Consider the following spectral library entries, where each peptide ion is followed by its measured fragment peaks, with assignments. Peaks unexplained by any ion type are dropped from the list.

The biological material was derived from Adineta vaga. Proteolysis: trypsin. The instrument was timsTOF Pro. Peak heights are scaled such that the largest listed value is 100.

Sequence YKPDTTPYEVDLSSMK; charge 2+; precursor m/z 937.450
1583.726; 11 "y14 isotope"
1582.718; 7 "y14"
1309.598; 4 "b11"
1168.558; 19 "y10"
1095.503; 2 "b9"
1071.502; 4 "y9"
928.947; 12 "prec-NH3^2+"
928.440; 5 "prec-H2O^2+"
856.419; 11 "y15^2+ isotope"
855.919; 5 "y15^2+"
791.869; 100 "y14^2+"
782.866; 10 "y14-H2O^2+"
779.389; 7 "y7"
706.342; 13 "b6"
688.328; 8 "b6-H2O"
680.322; 5 "y6"
604.259; 5 "int PYEVD"
565.301; 11 "y5"
452.220; 5 "y4"
415.184; 4 "int PDTT"
365.185; 4 "y3"
292.167; 20 "b2"
278.155; 2 "y2"
P(correct): 0.99

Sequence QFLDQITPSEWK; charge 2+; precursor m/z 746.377
1216.620; 21 "y10"
1103.539; 17 "y9"
988.511; 10 "y8"
971.482; 16 "y8-NH3"
860.452; 34 "y7"
846.433; 7 "b7"
829.414; 17 "b7-NH3"
828.426; 10 "b7-H2O"
737.875; 81 "prec-H2O^2+ isotope"
737.373; 75 "prec-H2O^2+"
729.362; 18 "y6-H2O"
728.361; 13 "b6-NH3"
646.319; 100 "y5"
632.304; 16 "b5"
504.246; 22 "b4"
487.218; 16 "b4-NH3"
486.239; 7 "b4-H2O"
458.221; 7 "int DQIT"
389.218; 14 "b3"
372.191; 9 "b3-NH3"
333.195; 7 "y2"
276.136; 12 "b2"
261.160; 6 "int FL"
P(correct): 0.99

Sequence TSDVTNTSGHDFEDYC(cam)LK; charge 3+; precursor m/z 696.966
1090.455; 9 "y8 isotope"
1089.454; 8 "y8"
994.420; 40 "y17^2+"
985.409; 10 "y17-H2O^2+"
974.425; 9 "y7"
950.906; 96 "y16^2+"
941.900; 9 "y16-H2O^2+"
893.392; 44 "y15^2+"
884.392; 4 "y15-H2O^2+"
843.858; 100 "y14^2+"
835.845; 10 "b15^2+ isotope"
835.347; 7 "b15^2+"
834.856; 8 "y14-H2O^2+"
827.364; 10 "y6"
793.331; 38 "y13^2+"
784.827; 6 "y13-NH3^2+"
736.310; 25 "y12^2+"
690.965; 26 "prec-H2O^3+"
685.788; 19 "y11^2+"
642.274; 10 "y10^2+"
618.275; 4 "b6"
613.763; 11 "y9^2+"
600.261; 3 "b6-H2O"
583.291; 25 "y4"
504.232; 7 "b5"
486.218; 3 "b5-H2O"
420.230; 5 "y3"
403.185; 14 "b4"
385.170; 5 "b4-H2O"
375.189; 15 "a4"
341.148; 3 "y5-NH3^2+"
304.114; 34 "b3"
286.104; 21 "b3-H2O"
P(correct): 0.99

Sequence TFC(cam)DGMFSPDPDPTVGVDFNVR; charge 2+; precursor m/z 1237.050
1614.778; 17 "y15"
1527.748; 30 "y14"
1315.658; 26 "y12"
1228.033; 8 "prec-H2O^2+"
1158.425; 16 "b10"
1103.576; 28 "y10"
946.343; 87 "b8"
928.336; 19 "b8-H2O"
859.311; 65 "b7"
841.304; 30 "b7-H2O"
806.416; 100 "y7"
749.399; 15 "y6"
712.240; 14 "b6"
694.230; 19 "b6-H2O"
650.328; 79 "y5"
535.296; 20 "y4"
524.175; 10 "b4"
388.231; 16 "y3"
308.107; 12 "int FC(cam)"
P(correct): 0.99

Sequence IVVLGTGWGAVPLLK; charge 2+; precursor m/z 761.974
1311.786; 12 "y13 isotope"
1310.787; 9 "y13"
1211.719; 45 "y12"
1098.629; 98 "y11"
1080.602; 5 "y11-H2O"
1053.602; 8 "b11"
1041.611; 30 "y10"
954.544; 7 "b10"
940.560; 73 "y9"
883.538; 35 "y8"
826.475; 14 "b8"
808.471; 6 "b8-H2O"
752.964; 11 "prec-H2O^2+"
697.459; 73 "y7"
647.394; 9 "y13-NH3^2+"
622.402; 8 "b7-H2O"
606.362; 22 "y12^2+"
597.358; 13 "y12-H2O^2+"
569.401; 19 "y5"
565.372; 7 "b6-H2O"
541.322; 7 "y11-H2O^2+ isotope"
540.823; 6 "y11-H2O^2+"
482.334; 9 "b5"
470.334; 100 "y4"
425.315; 13 "b4"
355.268; 10 "y3-H2O"
312.229; 42 "b3"
260.198; 8 "y2"
P(correct): 0.99